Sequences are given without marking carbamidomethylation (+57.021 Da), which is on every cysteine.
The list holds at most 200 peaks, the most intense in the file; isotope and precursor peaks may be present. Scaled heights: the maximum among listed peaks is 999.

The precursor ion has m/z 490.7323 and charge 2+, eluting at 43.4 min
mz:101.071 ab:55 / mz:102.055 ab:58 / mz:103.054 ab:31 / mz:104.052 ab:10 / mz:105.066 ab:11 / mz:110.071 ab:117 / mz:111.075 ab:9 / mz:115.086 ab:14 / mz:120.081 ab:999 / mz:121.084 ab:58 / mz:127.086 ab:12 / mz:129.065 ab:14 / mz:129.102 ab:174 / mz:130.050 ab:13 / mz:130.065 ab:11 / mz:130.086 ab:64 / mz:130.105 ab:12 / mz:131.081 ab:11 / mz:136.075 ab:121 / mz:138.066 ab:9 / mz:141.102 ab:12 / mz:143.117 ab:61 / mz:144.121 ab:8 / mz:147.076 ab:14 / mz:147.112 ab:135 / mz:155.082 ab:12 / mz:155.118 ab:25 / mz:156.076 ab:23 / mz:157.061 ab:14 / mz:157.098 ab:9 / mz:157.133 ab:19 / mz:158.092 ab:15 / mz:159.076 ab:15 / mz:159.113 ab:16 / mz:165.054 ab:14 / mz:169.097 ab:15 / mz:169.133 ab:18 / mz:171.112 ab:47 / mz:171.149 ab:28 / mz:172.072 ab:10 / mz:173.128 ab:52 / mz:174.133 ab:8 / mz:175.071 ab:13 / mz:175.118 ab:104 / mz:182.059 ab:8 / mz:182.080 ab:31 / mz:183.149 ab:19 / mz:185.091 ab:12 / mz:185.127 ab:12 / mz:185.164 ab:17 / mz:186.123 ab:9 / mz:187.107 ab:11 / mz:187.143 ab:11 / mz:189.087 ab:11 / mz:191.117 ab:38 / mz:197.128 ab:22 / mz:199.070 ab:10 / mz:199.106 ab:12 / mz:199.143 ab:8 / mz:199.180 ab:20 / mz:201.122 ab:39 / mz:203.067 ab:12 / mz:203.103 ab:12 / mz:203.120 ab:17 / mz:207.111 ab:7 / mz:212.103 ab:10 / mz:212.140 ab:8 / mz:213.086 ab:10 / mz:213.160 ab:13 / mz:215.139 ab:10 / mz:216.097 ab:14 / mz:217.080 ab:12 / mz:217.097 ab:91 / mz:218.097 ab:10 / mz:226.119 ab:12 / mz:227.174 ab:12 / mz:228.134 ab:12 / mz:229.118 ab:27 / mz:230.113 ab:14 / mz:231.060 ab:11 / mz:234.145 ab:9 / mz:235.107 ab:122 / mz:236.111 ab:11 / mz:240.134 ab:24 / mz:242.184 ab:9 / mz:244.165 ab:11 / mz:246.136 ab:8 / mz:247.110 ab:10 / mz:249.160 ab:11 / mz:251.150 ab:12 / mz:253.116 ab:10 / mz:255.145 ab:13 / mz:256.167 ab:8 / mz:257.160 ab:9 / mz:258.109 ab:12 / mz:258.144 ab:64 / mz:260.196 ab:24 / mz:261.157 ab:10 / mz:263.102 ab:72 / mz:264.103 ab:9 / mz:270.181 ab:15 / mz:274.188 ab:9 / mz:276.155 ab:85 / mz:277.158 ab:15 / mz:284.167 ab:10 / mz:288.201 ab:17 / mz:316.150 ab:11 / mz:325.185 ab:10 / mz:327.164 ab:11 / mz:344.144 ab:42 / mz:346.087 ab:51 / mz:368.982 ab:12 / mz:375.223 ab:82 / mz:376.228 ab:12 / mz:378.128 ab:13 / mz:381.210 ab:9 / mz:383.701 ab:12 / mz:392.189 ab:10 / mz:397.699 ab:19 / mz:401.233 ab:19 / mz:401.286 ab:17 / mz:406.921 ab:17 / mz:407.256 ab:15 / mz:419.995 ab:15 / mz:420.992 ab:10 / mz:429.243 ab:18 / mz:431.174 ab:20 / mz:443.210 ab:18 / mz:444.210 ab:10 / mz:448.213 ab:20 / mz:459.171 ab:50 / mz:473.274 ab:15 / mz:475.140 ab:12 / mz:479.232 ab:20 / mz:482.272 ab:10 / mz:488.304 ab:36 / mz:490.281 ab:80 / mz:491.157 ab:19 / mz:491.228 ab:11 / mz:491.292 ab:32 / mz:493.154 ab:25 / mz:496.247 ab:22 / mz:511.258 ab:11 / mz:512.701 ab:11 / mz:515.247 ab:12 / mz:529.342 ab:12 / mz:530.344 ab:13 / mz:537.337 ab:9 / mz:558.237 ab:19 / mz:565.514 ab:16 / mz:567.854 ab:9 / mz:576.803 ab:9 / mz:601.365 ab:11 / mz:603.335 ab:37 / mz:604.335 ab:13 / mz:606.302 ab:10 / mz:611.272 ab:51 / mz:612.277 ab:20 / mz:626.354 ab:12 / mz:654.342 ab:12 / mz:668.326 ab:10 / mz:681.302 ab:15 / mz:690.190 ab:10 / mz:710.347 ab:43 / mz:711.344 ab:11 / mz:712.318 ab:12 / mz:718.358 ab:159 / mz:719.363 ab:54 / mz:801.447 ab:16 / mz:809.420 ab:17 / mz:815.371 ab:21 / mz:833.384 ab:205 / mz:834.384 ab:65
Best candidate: FDDDIVEK (confidence 99%)
Modifications: none
Formula: C43H65N9O17
Matched intensity: 53%
Bonds covered: 7 of 7
Neutral mass: 979.450 Da
Termini: one end was not made by the enzyme
Assigned peaks: 147.112 = y(1); 276.155 = y(2); 375.223 = y(3); 488.304 = y(4); 603.335 = y(5); 718.358 = y(6); 833.384 = y(7); 263.102 = b(2); 378.128 = b(3); 493.154 = b(4); 129.102 = y(1)-H2O; 130.086 = y(1)-NH3; 258.144 = y(2)-H2O; 815.371 = y(7)-H2O; 475.140 = b(4)-H2O; 235.107 = a(2); 185.164 = IV-CO internal; 201.122 = DI-CO internal; 203.067 = DD-CO internal; 213.160 = IV internal; 229.118 = DI internal; 231.060 = DD internal; 344.144 = DDI internal; 346.087 = DDD internal; 443.210 = DDIV internal; 459.171 = DDDI internal; 102.055 = imm(E); 120.081 = imm(F); 121.084 = imm(F) iso1; 236.111 = a(2) iso1; 264.103 = b(2) iso1; 277.158 = y(2) iso1; 376.228 = y(3) iso1; 444.210 = DDIV internal iso1; 604.335 = y(5) iso1; 719.363 = y(6) iso1; 834.384 = y(7) iso1

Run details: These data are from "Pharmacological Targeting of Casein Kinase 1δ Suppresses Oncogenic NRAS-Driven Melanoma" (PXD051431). Organism of origin: Homo sapiens. Experimental condition: material: cells; treatment: bait: FLAG-S-USP46; extract: tandem affinity purification (anti-FLAG then S-protein). Protein cleavage by trypsin. Instrument and fragmentation method: Q Exactive, HCD.